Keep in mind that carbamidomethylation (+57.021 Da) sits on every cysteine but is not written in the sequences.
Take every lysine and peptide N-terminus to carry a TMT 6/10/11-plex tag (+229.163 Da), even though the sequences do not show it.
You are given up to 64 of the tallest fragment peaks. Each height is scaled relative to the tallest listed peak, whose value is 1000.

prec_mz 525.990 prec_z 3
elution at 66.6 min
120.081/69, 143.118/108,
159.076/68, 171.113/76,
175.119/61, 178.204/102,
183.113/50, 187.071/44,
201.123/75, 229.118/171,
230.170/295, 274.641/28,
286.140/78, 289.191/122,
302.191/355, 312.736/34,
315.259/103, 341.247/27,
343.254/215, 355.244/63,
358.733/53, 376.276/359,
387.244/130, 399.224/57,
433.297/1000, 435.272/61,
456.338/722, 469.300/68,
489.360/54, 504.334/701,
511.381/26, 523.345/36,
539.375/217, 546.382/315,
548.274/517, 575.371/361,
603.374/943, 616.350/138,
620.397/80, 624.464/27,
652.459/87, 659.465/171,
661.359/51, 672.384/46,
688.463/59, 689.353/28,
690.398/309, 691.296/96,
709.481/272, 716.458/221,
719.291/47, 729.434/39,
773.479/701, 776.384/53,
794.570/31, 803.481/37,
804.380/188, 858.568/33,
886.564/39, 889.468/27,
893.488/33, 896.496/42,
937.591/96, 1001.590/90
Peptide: ILM[+15.9949]LGLDAAGK
Estimated confidence: confident, 99%
Runners-up: none
PTMs: oxidation on M3
Calculated mass: 1574.9471 Da
Intensity explained: 70%
Protein: ADP-ribosylation factor 6 (Arf6, P62331)
Residues: 16-26
Observed mass: 1574.948 Da
Ions assigned:
120.081/69 <unknown>, 143.118/108 <int. LG-CO>,
159.076/68 <int. DA-CO>, 171.113/76 <int. LG>,
175.119/61 <unknown>, 178.204/102 <unknown>,
183.113/50 <unknown>, 187.071/44 <int. DA>,
201.123/75 <int. LD-CO>, 229.118/171 <int. LD>,
230.170/295 <intact tag>, 274.641/28 <unknown>,
286.140/78 <int. GLD>, 289.191/122 <unknown>,
302.191/355 <unknown>, 312.736/34 <unknown>,
315.259/103 <a1>, 341.247/27 <unknown>,
343.254/215 <b1>, 355.244/63 <unknown>,
358.733/53 <unknown>, 376.276/359 <y1>,
387.244/130 <unknown>, 399.224/57 <int. LGLD>,
433.297/1000 <y2>, 435.272/61 <unknown>,
456.338/722 <b2>, 469.300/68 <unknown>,
489.360/54 <unknown>, 504.334/701 <y3>,
511.381/26 <unknown>, 523.345/36 <unknown>,
539.375/217 <b3-CH4SO>, 546.382/315 <unknown>,
548.274/517 <unknown>, 575.371/361 <y4>,
603.374/943 <b3>, 616.350/138 <unknown>,
620.397/80 <unknown>, 624.464/27 <unknown>,
652.459/87 <b4-CH4SO>, 659.465/171 <unknown>,
661.359/51 <unknown>, 672.384/46 <y5-H2O>,
688.463/59 <a4>, 689.353/28 <unknown>,
690.398/309 <y5>, 691.296/96 <unknown>,
709.481/272 <b5-CH4SO>, 716.458/221 <b4>,
719.291/47 <unknown>, 729.434/39 <unknown>,
773.479/701 <b5>, 776.384/53 <unknown>,
794.570/31 <unknown>, 803.481/37 <y6>,
804.380/188 <unknown>, 858.568/33 <a6>,
886.564/39 <b6>, 889.468/27 <unknown>,
893.488/33 <unknown>, 896.496/42 <unknown>,
937.591/96 <b7-CH4SO>, 1001.590/90 <b7>

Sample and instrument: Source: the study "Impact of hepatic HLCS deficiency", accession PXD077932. Organism(s): Mus musculus. Sample details: run type: fraction series; material: liver; genotype: Hlcs floxed; time: 24 h fasted; tmt mix: eGFP-injected control and iCre-injected Hlcs liver knockout; fraction: 12. Digestion of the proteins employed trypsin. The mass spectrometer used was Orbitrap Fusion Lumos, with HCD as the fragmentation method.